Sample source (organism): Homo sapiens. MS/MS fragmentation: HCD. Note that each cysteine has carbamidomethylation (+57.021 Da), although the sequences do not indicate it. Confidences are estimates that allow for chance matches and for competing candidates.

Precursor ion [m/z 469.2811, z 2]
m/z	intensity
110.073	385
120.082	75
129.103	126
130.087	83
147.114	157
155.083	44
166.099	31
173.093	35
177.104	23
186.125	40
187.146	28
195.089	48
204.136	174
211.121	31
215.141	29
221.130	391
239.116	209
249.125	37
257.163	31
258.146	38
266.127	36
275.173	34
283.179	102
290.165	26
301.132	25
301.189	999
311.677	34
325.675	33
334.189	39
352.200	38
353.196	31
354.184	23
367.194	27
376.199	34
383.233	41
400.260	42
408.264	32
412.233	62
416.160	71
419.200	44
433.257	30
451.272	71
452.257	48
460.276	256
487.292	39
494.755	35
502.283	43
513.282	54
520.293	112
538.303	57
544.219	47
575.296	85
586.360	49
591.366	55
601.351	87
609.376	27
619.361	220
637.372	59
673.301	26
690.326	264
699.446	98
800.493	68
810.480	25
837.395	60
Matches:
* HTLVSVPGK, high, 99%
Mods: none
Chemical formula: C42H72N12O12
Calculated mass: 936.5393 Da
Precursor mass error: +8.9 ppm
Bond coverage: 8 of 8
Species: Homo sapiens
Neutral mass: 936.548 Da
Order taken from the database: none
Annotated peaks:
immonium H	110.073
y1-H2O	129.103
y1-NH3	130.087
y1	147.114
internal-PG	155.083
y2-H2O	186.125
internal-TL-CO	187.146
y2	204.136
a2	211.121
internal-TL	215.141
b2	239.116
y3-H2O	283.179
y3	301.189
b3-H2O	334.189
b3	352.200
y4-NH3	383.233
y4	400.260
b4-H2O	433.257
b4	451.272
precursor-H2O 2+	460.276
y5	487.292
b5-H2O	520.293
b5	538.303
y6	586.360
a6	609.376
b6-H2O	619.361
b6	637.372
y7	699.446
y8	800.493